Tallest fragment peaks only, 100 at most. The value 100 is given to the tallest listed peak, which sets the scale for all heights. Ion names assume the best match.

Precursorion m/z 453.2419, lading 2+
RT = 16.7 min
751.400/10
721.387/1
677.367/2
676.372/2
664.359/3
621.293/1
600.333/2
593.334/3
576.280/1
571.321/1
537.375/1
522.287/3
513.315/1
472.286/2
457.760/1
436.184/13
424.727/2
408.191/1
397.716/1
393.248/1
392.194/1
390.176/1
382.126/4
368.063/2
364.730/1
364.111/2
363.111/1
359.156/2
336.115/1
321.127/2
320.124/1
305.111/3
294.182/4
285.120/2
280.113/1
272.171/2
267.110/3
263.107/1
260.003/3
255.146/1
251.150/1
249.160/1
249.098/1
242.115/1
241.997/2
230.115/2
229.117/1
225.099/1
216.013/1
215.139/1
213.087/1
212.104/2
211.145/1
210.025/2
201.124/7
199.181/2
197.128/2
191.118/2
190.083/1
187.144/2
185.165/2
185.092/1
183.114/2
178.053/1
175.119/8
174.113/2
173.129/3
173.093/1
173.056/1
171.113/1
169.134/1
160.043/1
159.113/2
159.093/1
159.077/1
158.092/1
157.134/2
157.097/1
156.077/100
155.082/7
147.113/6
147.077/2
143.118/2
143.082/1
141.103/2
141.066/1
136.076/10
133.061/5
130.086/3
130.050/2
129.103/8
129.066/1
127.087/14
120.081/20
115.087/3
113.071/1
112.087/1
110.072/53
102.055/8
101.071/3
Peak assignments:
m/z 120.081: imm. F
m/z 127.087: a2
m/z 751.400: y7
m/z 102.055: imm. E
m/z 129.103: y1-18
m/z 155.082: b2
m/z 147.113: y1
m/z 294.182: y2
m/z 130.086: y1-17
m/z 593.334: y5
m/z 664.359: y6
m/z 522.287: y4
m/z 424.727: y8(2+)
m/z 242.115: b3
m/z 393.248: y3
Leading candidate: GPSAAEVFK, 99%
Mods: none | Chemical formula: C41H64N10O13 | Calculated monoisotopic mass: 904.4654 Da | Share of listed intensity explained: 22% | Bonds covered: 8 of 8 | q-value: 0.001 | Order taken from the database: none

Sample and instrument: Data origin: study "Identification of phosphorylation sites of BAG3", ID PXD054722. Sample from Homo sapiens. The study asks which BAG3 residues are phosphorylated by CaMKII, a kinase activated during proteasome inhibition. FLAG-tagged BAG3 was co-expressed in HEK293 cells with an empty Myc vector or with CaMKIIβ or CaMKIIδ (D-S) Myc constructs. BAG3 was then immunopurified and its phosphosites were mapped by LC-MS/MS. Conditions of this sample: strain: HEK293; material: cells; genotype: BAG3-FLAG + CaMKIIβ(D-S)-Myc overexpression; extract: anti-FLAG immunoprecipitate, BAG3 gel band, trypsin digest. Peptides were generated by digestion with trypsin. Which instrument and fragmentation? Q Exactive and HCD.